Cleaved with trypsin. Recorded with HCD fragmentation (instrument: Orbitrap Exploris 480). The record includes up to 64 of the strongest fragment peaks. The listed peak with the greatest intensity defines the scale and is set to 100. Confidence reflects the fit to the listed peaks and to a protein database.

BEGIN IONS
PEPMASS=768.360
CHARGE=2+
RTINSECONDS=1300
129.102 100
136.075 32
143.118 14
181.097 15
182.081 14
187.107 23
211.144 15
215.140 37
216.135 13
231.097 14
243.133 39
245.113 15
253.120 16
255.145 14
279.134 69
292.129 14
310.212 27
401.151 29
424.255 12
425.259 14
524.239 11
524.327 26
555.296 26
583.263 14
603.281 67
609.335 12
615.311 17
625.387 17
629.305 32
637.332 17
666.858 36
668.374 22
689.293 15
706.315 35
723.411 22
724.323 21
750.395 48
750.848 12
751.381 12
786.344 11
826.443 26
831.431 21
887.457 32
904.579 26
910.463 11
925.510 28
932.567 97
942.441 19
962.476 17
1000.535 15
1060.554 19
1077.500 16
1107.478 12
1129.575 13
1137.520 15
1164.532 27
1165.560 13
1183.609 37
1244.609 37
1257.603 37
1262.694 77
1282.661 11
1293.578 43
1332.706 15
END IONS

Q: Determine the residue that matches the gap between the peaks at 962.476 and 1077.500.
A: The two peaks differ by 115.024; this matches aspartate (D), residue mass 115.027.

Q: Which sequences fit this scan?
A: IEESDMYLRPDPA
ID confidence: secure

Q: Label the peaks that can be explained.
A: 187.107 -> y2, 668.374 -> y6, 831.431 -> y7, 962.476 -> y8, 1077.500 -> y9, 1164.532 -> y10, 1293.578 -> y11, 243.133 -> b2, 1137.520 -> b9, 215.140 -> a2, 136.075 -> Imm-Y

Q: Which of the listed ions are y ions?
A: y2, y6, y7, y8, y9, y10 and y11.

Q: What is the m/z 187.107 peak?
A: Ion: y2. m/z: 187.107. Corresponds to the last 2 residues (PA), charge 1+.